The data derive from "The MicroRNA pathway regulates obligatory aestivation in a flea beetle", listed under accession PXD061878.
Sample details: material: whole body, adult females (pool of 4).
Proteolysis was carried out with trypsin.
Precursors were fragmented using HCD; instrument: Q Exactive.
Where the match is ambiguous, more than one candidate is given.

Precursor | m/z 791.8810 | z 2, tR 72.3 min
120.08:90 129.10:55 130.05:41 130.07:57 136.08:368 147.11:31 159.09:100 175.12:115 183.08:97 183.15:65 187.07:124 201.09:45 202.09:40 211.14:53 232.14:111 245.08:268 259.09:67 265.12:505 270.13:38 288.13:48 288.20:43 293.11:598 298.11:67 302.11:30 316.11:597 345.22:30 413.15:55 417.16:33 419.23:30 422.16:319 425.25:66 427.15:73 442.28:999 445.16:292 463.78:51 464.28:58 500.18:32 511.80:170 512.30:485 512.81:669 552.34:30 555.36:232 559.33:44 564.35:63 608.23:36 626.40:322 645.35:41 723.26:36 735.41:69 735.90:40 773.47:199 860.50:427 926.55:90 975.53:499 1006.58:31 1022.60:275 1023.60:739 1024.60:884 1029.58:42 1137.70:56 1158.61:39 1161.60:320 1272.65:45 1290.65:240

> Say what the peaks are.
imm. F = 120.08; imm. Y = 136.08; imm. W = 159.09; y1 = 175.12; LP-CO internal = 183.15; LP internal = 211.14; y2 = 232.14; EE internal = 259.09; a2 = 265.12; b2 = 293.11; WD internal = 302.11; y3 = 345.22; SFAL internal = 419.23; b3 = 422.16; y4-NH3 = 425.25; y4 = 442.28; y5 = 555.36; b4 = 608.23; y6 = 626.40; b5 = 723.26; y7 = 773.47; y8 = 860.50; y9 = 975.53; y10 = 1161.60; y11-H2O = 1272.65; y11 = 1290.65

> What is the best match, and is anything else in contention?
YEEWDSFALPIGR [99%]

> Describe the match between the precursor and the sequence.
Theoretical m/z 791.8805; mass error +0.7 ppm.

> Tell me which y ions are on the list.
y1, y2, y3, y4, y5, y6, y7, y8, y9, y10 and y11.